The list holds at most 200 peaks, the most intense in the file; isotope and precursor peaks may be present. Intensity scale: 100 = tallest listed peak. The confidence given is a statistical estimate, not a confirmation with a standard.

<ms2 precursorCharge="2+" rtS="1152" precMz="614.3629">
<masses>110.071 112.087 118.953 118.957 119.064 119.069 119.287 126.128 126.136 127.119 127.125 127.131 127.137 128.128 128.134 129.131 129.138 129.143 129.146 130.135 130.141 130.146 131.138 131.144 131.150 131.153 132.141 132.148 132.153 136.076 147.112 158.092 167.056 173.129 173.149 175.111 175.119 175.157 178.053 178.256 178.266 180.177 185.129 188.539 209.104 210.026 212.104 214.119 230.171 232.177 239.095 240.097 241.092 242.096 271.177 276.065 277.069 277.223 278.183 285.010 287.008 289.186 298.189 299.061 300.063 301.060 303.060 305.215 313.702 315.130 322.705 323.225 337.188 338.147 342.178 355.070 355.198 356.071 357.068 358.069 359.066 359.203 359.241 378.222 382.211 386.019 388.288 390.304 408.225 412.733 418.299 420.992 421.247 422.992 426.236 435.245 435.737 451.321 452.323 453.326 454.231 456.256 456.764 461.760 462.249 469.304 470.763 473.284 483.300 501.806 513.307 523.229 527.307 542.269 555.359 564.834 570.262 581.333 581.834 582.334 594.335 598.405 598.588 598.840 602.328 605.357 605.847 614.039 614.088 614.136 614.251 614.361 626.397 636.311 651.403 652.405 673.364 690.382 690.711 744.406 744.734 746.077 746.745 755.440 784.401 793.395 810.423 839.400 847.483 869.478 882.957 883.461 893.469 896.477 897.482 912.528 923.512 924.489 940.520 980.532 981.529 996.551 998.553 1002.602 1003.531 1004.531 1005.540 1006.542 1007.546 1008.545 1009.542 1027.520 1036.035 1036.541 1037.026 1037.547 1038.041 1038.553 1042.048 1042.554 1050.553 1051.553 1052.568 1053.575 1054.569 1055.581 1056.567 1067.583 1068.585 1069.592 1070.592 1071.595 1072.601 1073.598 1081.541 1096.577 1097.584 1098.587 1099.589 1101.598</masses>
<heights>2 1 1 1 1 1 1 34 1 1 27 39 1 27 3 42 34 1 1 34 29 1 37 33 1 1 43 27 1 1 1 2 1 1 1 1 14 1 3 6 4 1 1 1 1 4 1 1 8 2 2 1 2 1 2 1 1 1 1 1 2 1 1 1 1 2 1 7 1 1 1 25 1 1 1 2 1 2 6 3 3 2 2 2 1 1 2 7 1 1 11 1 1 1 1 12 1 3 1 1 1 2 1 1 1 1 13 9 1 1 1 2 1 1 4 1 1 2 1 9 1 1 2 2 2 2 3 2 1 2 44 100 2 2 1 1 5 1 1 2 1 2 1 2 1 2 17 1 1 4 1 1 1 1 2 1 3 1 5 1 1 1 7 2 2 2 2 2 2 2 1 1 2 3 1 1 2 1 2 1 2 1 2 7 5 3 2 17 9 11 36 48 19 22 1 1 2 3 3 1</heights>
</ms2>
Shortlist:
1. (+304.21)-IHAENAIR - confident
Monoisotopic mass: 1226.7056 Da | Share of listed intensity explained: 59% | Bond coverage: 7 of 7 | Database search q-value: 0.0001 | Order not fixed by the main ion series: none
Ions assigned: 175.119 -> y1; 359.241 -> y3; 473.284 -> y4; 602.328 -> y5; 673.364 -> y6; 337.188 -> y6^2; 810.423 -> y7; 418.299 -> b1; 555.359 -> b2; 626.397 -> b3; 755.440 -> b4; 378.222 -> b4^2; 869.478 -> b5; 435.245 -> b5^2; 940.520 -> b6; 470.763 -> b6^2; 527.307 -> b7^2; 158.092 -> y1-NH3; 271.177 -> y2-NH3; 456.256 -> y4-NH3; 793.395 -> y7-NH3; 426.236 -> b5-H2O^2; 461.760 -> b6-H2O^2; 462.249 -> b6-NH3^2; 390.304 -> a1; 598.405 -> a3; 912.528 -> a6; 605.357 -> parent-H2O^2; 605.847 -> parent-NH3^2; 614.361 -> parent^2; 315.130 -> AEN internal; 338.147 -> HAE internal; 110.071 -> Imm-H; 112.087 -> Imm-R-NH3; 305.215 -> tag ion; 126.128 -> reporter ion; 126.136 -> reporter ion; 127.119 -> reporter ion; 127.125 -> reporter ion; 127.131 -> reporter ion; 127.137 -> reporter ion; 128.128 -> reporter ion; 128.134 -> reporter ion; 129.131 -> reporter ion; 129.138 -> reporter ion; 129.143 -> reporter ion; 129.146 -> reporter ion; 130.135 -> reporter ion; 130.141 -> reporter ion; 130.146 -> reporter ion; 131.138 -> reporter ion; 131.144 -> reporter ion; 131.150 -> reporter ion; 132.141 -> reporter ion; 132.148 -> reporter ion; 132.153 -> reporter ion

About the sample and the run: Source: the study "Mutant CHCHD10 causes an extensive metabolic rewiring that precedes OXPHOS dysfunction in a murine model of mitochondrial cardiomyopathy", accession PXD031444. The material is from Mus musculus. Conditions of this sample: material: heart. Protease: trypsin. Instrument used: Orbitrap Fusion Lumos. Fragmentation used: HCD.